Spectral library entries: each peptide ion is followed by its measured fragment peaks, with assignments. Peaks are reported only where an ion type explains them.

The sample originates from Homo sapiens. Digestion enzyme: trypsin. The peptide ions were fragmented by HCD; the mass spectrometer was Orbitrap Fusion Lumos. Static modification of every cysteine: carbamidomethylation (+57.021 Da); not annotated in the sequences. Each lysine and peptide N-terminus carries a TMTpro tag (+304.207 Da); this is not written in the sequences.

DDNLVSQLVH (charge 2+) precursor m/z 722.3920
mz[110.071] = 2559 "H immonium"; mz[156.077] = 10000 "y1"; mz[216.098] = 766 "int. SQ"; mz[237.134] = 500 "y2-H2O"; mz[255.145] = 2786 "y2"
mz[305.214] = 596 "tag ion"; mz[329.182] = 655 "int. SQL"; mz[368.229] = 667 "y3"; mz[420.241] = 792 "b1"; mz[428.249] = 187 "int. LVSQ"
mz[479.262] = 180 "y4-NH3"; mz[496.287] = 228 "y4"; mz[535.269] = 1085 "b2"; mz[565.310] = 133 "y5-H2O"; mz[583.319] = 535 "y5"
mz[649.311] = 4849 "b3"; mz[682.387] = 253 "y6"; mz[734.400] = 1240 "a4"; mz[744.384] = 129 "b4-H2O"; mz[762.395] = 8208 "b4"
mz[833.470] = 570 "a5"; mz[843.449] = 150 "b5-H2O"; mz[861.463] = 4407 "b5"; mz[930.485] = 1339 "b6-H2O"; mz[948.496] = 1923 "b6"
mz[1048.559] = 563 "a7"; mz[1058.542] = 1836 "b7-H2O"; mz[1059.531] = 386 "b7-NH3"; mz[1076.553] = 3425 "b7"; mz[1161.642] = 374 "a8"
mz[1172.608] = 196 "b8-NH3"; mz[1189.636] = 2253 "b8"; mz[1260.711] = 198 "a9"; mz[1288.716] = 592 "b9"
Conf.: near certain, 99%